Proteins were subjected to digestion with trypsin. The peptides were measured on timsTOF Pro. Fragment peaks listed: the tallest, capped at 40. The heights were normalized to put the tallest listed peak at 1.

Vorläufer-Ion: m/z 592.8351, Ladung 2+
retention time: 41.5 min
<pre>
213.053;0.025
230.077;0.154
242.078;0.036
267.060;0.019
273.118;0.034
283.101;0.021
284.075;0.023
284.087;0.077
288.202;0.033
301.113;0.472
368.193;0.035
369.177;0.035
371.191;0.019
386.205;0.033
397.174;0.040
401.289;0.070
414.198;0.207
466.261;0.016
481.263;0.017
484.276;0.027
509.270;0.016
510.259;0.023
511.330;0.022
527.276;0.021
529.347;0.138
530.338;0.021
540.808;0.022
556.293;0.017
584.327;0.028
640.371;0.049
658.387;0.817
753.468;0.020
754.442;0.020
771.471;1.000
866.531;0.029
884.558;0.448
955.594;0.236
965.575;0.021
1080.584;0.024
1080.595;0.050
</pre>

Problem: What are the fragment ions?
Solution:
- y2, 288.202
- y3, 401.289
- y4, 529.347
- y5, 658.387
- y6, 771.471
- y7, 884.558
- y8, 955.594
- b2, 230.077
- b3, 301.113
- b4, 414.198
- b5, 527.276
- y4-H2O, 511.330
- y5-H2O, 640.371
- y6-H2O, 753.468
- y6-NH3, 754.442
- b2-NH3, 213.053
- b3-H2O, 283.101
- b3-NH3, 284.087
- b4-NH3, 397.174
- b5-H2O, 509.270
- b5-NH3, 510.259
- a3, 273.118
- a4, 386.205
- precursor-NH3++, 584.327
- internal-IEQ, 371.191
- internal-LIEQ, 484.276

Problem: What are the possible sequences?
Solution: NDALIEQILR
Posterior probability: 99%
Other possibilities: n/a

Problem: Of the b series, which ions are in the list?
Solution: b2, b3, b4 and b5.